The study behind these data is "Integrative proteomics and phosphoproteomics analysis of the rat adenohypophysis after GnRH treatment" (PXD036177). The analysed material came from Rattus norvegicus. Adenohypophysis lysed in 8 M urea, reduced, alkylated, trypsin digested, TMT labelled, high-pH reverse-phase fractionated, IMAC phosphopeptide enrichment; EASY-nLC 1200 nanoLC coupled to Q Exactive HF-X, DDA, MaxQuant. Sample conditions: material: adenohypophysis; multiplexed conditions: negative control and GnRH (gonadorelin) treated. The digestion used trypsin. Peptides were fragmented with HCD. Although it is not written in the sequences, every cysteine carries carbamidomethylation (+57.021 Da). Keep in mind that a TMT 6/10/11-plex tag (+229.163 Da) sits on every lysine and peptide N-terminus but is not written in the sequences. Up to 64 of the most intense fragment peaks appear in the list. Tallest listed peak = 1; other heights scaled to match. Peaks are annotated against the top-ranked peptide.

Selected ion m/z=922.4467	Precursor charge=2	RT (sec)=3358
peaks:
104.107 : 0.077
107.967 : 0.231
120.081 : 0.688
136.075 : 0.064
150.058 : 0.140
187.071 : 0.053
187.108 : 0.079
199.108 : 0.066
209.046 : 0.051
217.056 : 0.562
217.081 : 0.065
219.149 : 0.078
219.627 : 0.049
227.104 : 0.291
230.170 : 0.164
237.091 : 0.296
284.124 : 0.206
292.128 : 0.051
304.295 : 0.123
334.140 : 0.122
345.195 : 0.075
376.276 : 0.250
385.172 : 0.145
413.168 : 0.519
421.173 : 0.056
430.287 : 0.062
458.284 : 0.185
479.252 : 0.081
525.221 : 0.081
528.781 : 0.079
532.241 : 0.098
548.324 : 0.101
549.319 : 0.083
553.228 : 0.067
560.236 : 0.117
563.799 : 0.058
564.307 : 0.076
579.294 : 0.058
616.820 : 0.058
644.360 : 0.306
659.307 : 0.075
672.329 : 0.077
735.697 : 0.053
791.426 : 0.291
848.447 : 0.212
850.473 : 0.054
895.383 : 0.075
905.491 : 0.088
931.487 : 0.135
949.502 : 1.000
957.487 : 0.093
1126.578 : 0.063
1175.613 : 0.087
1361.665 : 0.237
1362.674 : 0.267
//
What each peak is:
* 120.081 = imm. F
* 150.058 = y1
* 187.071 = internal-EG
* 187.108 = internal-VS
* 199.108 = internal-TP
* 227.104 = internal-PE
* 230.170 = tag ion
* 237.091 = y2
* 284.124 = internal-PEG
* 334.140 = internal-GEF
* 345.195 = b1
* 385.172 = internal-GTPE
* 413.168 = internal-PEGE
* 430.287 = a2
* 458.284 = b2
* 560.236 = internal-PEGEF
* 644.360 = b3
* 659.307 = internal-PEGEFV
* 791.426 = b4
* 848.447 = b5
* 895.383 = y8
* 931.487 = b6-H2O
* 949.502 = b6
* 1175.613 = b8
* 1361.665 = b10
* 1362.674 = b10 isotope
Call: DIWFGTPEGEFVSM, high
Calculated mass: 1842.8701 Da; Error: +4.7 ppm; Bond coverage: 10 of 13; Precursor neutral mass: 1842.879 Da